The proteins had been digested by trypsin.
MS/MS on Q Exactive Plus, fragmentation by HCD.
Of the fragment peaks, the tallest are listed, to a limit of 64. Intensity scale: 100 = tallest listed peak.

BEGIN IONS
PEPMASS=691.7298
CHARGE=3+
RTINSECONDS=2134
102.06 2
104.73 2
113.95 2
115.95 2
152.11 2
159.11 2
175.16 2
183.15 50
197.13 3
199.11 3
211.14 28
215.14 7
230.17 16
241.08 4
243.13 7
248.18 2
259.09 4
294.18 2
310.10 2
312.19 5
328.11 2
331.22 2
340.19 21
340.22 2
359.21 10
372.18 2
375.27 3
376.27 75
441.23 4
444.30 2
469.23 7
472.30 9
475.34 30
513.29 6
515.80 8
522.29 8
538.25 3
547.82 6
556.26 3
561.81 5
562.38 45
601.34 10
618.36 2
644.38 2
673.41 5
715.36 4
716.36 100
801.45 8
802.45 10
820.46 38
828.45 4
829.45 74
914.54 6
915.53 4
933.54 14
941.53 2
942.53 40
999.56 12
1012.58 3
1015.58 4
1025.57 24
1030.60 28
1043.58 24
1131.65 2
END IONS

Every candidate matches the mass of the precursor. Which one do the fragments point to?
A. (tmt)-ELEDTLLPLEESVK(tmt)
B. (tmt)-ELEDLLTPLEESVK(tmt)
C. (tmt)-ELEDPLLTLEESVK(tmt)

B.

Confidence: 0.99
Explained peaks: {"716.36": "b4", "376.27": "y1", "829.45": "b5", "183.15": "int(PL-CO)", "562.38": "y3", "942.53": "b6", "820.46": "y5", "475.34": "y2", "1030.60": "y7", "211.14": "int(PL)", "1043.58": "b7", "1025.57": "b7-H2O", "340.19": "int(PLE)", "230.17": "cleaved tag", "933.54": "y6", "802.45": "y5-H2O", "359.21": "b1", "601.34": "b3", "472.30": "b2", "515.80": "y7^2", "801.45": "y12^2", "469.23": "int(PLEE)", "215.14": "int(LT)", "243.13": "int(LE)", "914.54": "a6", "673.41": "y4-H2O", "312.19": "int(LTP)", "1015.58": "a7", "241.08": "int(EE-H2O)", "259.09": "int(EE)", "915.53": "y6-H2O", "441.23": "int(TPLE)", "199.11": "int(TP)", "1012.58": "y7-H2O", "197.13": "int(LT-H2O)", "556.26": "int(PLEES)", "294.18": "int(LTP-H2O)", "1131.65": "y8", "444.30": "a2", "331.22": "a1", "102.06": "E immonium", "372.18": "int(LEE)"}